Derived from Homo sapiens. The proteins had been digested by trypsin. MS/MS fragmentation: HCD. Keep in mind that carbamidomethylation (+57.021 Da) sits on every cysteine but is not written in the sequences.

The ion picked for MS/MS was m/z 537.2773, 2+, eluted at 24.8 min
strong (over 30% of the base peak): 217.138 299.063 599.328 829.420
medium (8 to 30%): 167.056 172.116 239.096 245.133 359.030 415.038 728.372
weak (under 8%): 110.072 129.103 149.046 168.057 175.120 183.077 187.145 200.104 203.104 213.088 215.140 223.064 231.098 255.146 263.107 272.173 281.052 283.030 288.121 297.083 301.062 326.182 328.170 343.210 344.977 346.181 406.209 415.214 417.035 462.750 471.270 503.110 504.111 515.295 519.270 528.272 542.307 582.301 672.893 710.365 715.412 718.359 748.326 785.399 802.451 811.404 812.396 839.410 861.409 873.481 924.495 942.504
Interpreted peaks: 175.120 -> y1 | 187.145 -> internal IT-28 | 200.104 -> internal AQ | 203.104 -> internal TE-28 | 213.088 -> internal TE-18 | 215.140 -> internal IT | 217.138 -> a2 | 231.098 -> internal TE | 245.133 -> b2 | 255.146 -> y2-17 | 272.173 -> y2 | 288.121 -> internal TEG | 326.182 -> y3-17 | 328.170 -> b3-18 | 343.210 -> y3 | 346.181 -> b3 | 406.209 -> y8-18^2 | 415.214 -> y8^2 | 462.750 -> y9-18^2 | 471.270 -> y4 | 528.272 -> precursor-18^2 | 542.307 -> y5 | 582.301 -> y6-17 | 599.328 -> y6 | 710.365 -> y7-18 | 728.372 -> y7 | 811.404 -> y8-18 | 812.396 -> y8-17 | 829.420 -> y8 | 924.495 -> y9-18 | 942.504 -> y9
Top hit: MITEGAQAPR
Probability: 0.99
Chemical formula: C44H76N14O15S
Calculated monoisotopic mass: 1072.5335 Da
Precursor error: +6.1 ppm
Matched intensity: 60%
Cleavages seen: 9 of 9
Measured neutral mass: 1072.540 Da